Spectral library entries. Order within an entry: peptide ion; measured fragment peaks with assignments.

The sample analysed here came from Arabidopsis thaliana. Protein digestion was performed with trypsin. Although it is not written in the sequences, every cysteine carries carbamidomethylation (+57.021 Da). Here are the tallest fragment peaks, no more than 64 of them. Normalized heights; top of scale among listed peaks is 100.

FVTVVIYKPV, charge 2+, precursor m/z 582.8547
• 159.092 6
• 159.460 5
• 173.128 34 <int VT-CO>
• 175.119 10
• 185.165 15 <int VI-CO>
• 187.844 6
• 201.123 32 <int VT>
• 213.160 18 <int VI>
• 215.139 79 <y(2)>
• 219.149 100 <a(2)>
• 233.096 13
• 247.144 43 <b(2)>
• 249.160 8 <int IY-CO>
• 261.090 17
• 263.140 12
• 277.153 8 <int IY>
• 292.166 61 <int YK>
• 300.192 38 <int VTV>
• 312.226 11 <int VVI>
• 330.179 39 <b(3)-H2O>
• 336.649 7
• 343.233 20 <y(3)>
• 348.192 23 <b(3)>
• 376.220 10
• 380.766 8
• 405.251 15 <int IYK>
• 413.275 23 <int TVVI>
• 429.249 16 <b(4)-H2O>
• 465.434 9
• 506.300 11 <y(4)>
• 528.324 10 <b(5)-H2O>
• 619.381 18 <y(5)>
• 637.232 12
• 648.149 10
• 648.371 16
• 718.453 30 <y(6)>
• 918.565 23 <y(8)>
• 982.517 11
• 1020.616 13
Probability: 99%